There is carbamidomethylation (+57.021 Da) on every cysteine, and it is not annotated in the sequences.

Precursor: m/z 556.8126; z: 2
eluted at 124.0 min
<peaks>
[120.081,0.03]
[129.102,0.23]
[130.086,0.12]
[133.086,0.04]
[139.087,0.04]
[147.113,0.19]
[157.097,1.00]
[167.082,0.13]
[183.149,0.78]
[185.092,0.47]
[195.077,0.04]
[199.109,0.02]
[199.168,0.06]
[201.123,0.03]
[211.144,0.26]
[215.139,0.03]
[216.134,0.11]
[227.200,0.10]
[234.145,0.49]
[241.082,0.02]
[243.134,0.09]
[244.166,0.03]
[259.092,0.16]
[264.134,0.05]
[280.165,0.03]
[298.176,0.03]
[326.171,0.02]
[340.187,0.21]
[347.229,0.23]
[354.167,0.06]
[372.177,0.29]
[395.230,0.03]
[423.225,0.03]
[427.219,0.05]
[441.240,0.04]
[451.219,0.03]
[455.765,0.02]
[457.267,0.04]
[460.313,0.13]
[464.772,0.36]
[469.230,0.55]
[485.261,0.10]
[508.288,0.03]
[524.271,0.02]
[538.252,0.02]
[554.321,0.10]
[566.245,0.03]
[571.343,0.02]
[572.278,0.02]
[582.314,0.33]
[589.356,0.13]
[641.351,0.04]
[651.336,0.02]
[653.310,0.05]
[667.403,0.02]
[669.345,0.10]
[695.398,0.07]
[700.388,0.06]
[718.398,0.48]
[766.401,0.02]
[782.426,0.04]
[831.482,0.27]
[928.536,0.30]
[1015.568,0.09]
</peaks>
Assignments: 129.102 is y1-H2O; 130.086 is y1-NH3; 147.113 is y1; 157.097 is a2; 167.082 is b2-H2O; 183.149 is internal PI-CO; 185.092 is b2; 201.123 is internal IS; 211.144 is internal PI; 215.139 is internal IE-CO; 216.134 is y2-H2O; 234.145 is y2; 241.082 is internal EE-H2O; 243.134 is internal IE; 259.092 is internal EE; 264.134 is b3-H2O; 280.165 is internal SPI-H2O; 298.176 is internal SPI; 340.187 is internal PIE; 347.229 is y3; 354.167 is internal IEE-H2O; 372.177 is internal IEE; 395.230 is b4; 427.219 is internal SPIE; 455.765 is y8-H2O++; 460.313 is y4; 464.772 is y8++; 469.230 is internal PIEE; 485.261 is internal IEEI; 508.288 is y9++; 524.271 is b5; 571.343 is y5-H2O; 582.314 is internal PIEEI; 589.356 is y5; 653.310 is b6; 695.398 is internal PIEEII; 700.388 is y6-H2O; 718.398 is y6; 766.401 is b7; 831.482 is y7; 928.536 is y8; 1015.568 is y9
Putative IDs: {"PSPIEEIISK": "99%"}
PTMs: none; Formula: C50H85N11O17; Precursor mass error: -1.7 ppm; Share of listed intensity explained: 90%; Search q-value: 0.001; Measured neutral mass: 1111.611 Da; Termini: one end was not made by the enzyme; Stretches of unproven order: none

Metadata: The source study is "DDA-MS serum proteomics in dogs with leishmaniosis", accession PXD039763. The sample under study is from Canis lupus familiaris. Sample conditions: material: serum; extract: SCX elution 100 mM NH4HCO3. The digest was prepared with trypsin. The peptides were measured on Q Exactive.